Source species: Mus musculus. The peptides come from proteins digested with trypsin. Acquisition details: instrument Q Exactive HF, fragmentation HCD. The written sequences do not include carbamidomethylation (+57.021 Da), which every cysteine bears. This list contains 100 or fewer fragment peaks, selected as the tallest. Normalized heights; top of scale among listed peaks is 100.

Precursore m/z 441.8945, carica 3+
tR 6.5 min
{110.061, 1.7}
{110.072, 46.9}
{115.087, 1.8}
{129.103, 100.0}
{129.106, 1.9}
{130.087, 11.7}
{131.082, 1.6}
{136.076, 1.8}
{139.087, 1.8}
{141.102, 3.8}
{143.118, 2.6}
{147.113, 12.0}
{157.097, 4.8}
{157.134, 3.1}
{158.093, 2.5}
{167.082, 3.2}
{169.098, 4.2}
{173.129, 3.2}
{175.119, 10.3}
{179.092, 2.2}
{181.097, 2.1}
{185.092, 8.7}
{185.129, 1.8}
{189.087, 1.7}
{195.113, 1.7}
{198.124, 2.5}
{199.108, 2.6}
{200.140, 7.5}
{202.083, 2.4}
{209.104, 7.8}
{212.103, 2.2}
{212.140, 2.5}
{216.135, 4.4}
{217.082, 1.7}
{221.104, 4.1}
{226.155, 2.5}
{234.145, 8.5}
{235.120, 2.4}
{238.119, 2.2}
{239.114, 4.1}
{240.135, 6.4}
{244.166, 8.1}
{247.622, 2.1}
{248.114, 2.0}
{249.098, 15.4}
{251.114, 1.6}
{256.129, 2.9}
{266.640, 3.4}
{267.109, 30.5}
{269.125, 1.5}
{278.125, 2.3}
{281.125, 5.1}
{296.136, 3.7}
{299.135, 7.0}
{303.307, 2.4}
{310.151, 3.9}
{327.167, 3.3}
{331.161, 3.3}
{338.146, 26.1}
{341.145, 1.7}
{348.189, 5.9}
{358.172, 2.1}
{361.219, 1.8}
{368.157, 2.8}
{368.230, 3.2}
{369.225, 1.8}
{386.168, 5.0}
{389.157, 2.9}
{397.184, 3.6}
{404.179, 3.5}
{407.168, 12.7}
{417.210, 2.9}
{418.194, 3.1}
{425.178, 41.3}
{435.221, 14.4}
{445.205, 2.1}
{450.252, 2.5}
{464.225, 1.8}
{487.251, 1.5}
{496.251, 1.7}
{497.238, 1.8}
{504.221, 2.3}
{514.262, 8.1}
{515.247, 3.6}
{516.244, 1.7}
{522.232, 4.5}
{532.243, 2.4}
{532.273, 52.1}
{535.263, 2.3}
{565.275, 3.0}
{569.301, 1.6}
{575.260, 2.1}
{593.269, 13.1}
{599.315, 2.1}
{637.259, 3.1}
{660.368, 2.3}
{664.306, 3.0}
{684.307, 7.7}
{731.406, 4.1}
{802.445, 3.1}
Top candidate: (ac)-SHASPAAKPSNSK
P(correct): 99%
Theoretical neutral mass: 1322.6579 Da
Error: +2.9 ppm
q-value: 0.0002
Source protein: Peptidyl-prolyl cis-trans isomerase D (Ppid, Q9CR16)
Neutral mass: 1322.662 Da
Residues whose order the peaks leave open: S1-H2
Peak assignments:
m/z 129.10: y1-18
m/z 532.27: y5
m/z 110.07: immonium H
m/z 425.18: b4
m/z 267.11: b2
m/z 338.15: b3
m/z 249.10: b2-18
m/z 435.22: y4
m/z 593.27: b6
m/z 407.17: b4-18
m/z 147.11: y1
m/z 130.09: y1-17
m/z 185.09: internal SP
m/z 234.15: y2
m/z 514.26: y5-18
m/z 209.10: internal HA
m/z 200.14: internal AK
m/z 299.14: internal PSN
m/z 240.14: internal PAA
m/z 348.19: y3
m/z 281.13: internal PSN-18
m/z 386.17: internal PSNS
m/z 157.10: internal SP-28
m/z 522.23: b5
m/z 216.14: y2-18
m/z 169.10: internal PA
m/z 731.41: y7
m/z 239.11: a2
m/z 310.15: a3
m/z 141.10: internal PA-28
m/z 296.14: internal HAS
m/z 515.25: y5-17
m/z 397.18: a4
m/z 266.64: y5(2+)
m/z 331.16: y3-17
m/z 327.17: internal ASPA
m/z 368.23: internal PAAK
m/z 167.08: internal SP-18
m/z 802.45: y8
m/z 418.19: y4-17
m/z 565.28: a6
m/z 664.31: b7
m/z 417.21: y4-18
m/z 256.13: internal ASP
m/z 450.25: y9(2+)
m/z 226.16: internal KP
m/z 202.08: internal SN
m/z 504.22: b5-18
m/z 278.13: internal HAS-18
m/z 660.37: y6
m/z 238.12: internal ASP-18
m/z 575.26: b6-18